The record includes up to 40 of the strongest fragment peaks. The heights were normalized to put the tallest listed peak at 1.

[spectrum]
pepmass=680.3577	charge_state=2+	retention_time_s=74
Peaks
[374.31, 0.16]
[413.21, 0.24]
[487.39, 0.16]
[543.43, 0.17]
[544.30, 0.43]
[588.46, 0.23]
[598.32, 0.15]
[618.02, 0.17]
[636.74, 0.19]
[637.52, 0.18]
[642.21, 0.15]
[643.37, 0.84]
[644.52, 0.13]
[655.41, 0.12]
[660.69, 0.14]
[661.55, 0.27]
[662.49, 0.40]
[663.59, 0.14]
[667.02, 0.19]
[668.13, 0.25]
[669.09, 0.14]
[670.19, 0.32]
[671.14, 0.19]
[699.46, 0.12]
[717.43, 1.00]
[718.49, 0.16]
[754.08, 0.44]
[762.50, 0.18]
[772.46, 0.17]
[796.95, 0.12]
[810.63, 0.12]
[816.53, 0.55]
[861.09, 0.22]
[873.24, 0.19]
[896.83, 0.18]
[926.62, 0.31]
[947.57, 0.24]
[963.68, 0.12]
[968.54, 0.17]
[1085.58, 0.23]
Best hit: (pyro)-QSTLMVETLVQK
Match probability: 0.99
Other possibilities: -
PTMs: cyclisation to pyroglutamate on the N-terminus | Precursor mass error: -7.9 ppm | Explained intensity: 49% | Cleavages seen: 7 of 11 | Observed mass: 1358.701 Da | Residues whose order the peaks leave open: Q1-L4, Q11-K12
Annotated peaks: 374.31: y3, 413.21: b4, 487.39: y4, 544.30: b5, 588.46: y5, 643.37: b6, 644.52: b6 isotope, 699.46: y6-H2O, 717.43: y6, 718.49: y6 isotope, 772.46: b7, 816.53: y7, 947.57: y8, 968.54: b9-H2O, 1085.58: b10

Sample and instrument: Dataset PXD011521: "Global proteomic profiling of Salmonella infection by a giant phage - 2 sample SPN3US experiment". Digestion of the proteins employed trypsin. MS instrument: LTQ Orbitrap Velos. MS2 resolution: low (0.5 m/z tolerance).